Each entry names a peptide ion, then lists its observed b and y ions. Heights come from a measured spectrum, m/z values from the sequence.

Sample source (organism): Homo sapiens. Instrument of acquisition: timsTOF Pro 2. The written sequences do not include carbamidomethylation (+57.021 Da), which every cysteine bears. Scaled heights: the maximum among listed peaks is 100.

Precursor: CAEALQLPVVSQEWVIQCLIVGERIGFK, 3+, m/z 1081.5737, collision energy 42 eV
232.075 42 b2
361.118 12 b3
432.155 25 b4
464.287 23 y4
545.239 20 b5
673.297 32 b6
786.381 44 b7
806.452 29 y7
982.503 15 b9
1081.571 50 b10
1081.575 42 y18(2+)
1229.170 100 y21(2+)
1285.712 12 y22(2+)
1349.741 28 y23(2+)
1406.283 20 y24(2+)
1441.802 16 y25(2+)

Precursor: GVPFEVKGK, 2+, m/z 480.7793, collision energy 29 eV
332.229 24 y3
431.298 43 y4
560.340 40 y5
629.329 8 b6
707.409 100 y6
757.424 7 b7
804.461 75 y7

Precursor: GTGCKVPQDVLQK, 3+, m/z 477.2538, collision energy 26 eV
275.171 68 y2
414.235 100 y7(2+)
487.324 14 y4
602.351 57 y5
603.292 71 b6
636.342 99 y11(2+)
700.345 69 b7
730.409 64 y6
827.462 92 y7
1042.499 41 b10
1054.625 74 y9